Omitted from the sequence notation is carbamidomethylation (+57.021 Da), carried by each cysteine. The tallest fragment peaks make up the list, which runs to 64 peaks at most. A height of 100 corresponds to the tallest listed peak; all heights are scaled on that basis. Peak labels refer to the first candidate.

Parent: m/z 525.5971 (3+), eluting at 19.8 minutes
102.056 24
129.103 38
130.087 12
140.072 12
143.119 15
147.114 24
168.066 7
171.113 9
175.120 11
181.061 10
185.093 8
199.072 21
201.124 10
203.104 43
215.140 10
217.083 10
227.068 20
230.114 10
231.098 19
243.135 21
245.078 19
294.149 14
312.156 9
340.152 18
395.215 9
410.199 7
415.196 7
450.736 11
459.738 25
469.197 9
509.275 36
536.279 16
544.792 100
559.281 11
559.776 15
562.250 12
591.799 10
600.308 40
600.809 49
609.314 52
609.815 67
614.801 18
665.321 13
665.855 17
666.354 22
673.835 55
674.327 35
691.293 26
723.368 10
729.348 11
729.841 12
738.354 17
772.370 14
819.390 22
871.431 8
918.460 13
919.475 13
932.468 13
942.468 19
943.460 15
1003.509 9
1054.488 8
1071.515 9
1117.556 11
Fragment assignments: 102.056 [a1], 129.103 [y1-H2O], 130.087 [y1-NH3], 143.119 [internal-AV-CO], 147.114 [y1], 171.113 [internal-AV], 215.140 [internal-LE-CO], 217.083 [a2], 227.068 [b2-H2O], 243.135 [internal-LE], 245.078 [b2], 340.152 [b3-H2O], 395.215 [y6^2+], 450.736 [y7-H2O^2+], 459.738 [y7^2+], 469.197 [b4-H2O], 509.275 [y8^2+], 536.279 [y9-NH3^2+], 544.792 [y9^2+], 600.308 [y10-H2O^2+], 600.809 [y10-H2O^2+ 13C], 609.314 [y10^2+], 609.815 [y10^2+ 13C], 665.855 [y11^2+], 666.354 [y11^2+ 13C], 723.368 [y12^2+], 918.460 [y7], 919.475 [y7 13C]
Assignment: EDLEAVEDRENKK [0.99]
Molecular formula: C64H107N19O27
Error: +7.0 ppm
Cleavages seen: 8 of 12
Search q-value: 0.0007
Order not fixed by the main ion series: D8-K12
Looks chimeric with: TETQNALKEEEER/3 at m/z 526.26, with 175.120 [y1], 231.098 [b2], 562.250 [y4], 691.293 [y5], 819.390 [y6], 932.468 [y7], 1003.509 [y8], 1117.556 [y9]

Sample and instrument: Conditions of this sample: run type: standard; material: synthetic tryptic peptide pool. Fragmentation by HCD; spectra measured on Orbitrap Fusion ETD. Sample: chemically synthesised peptides.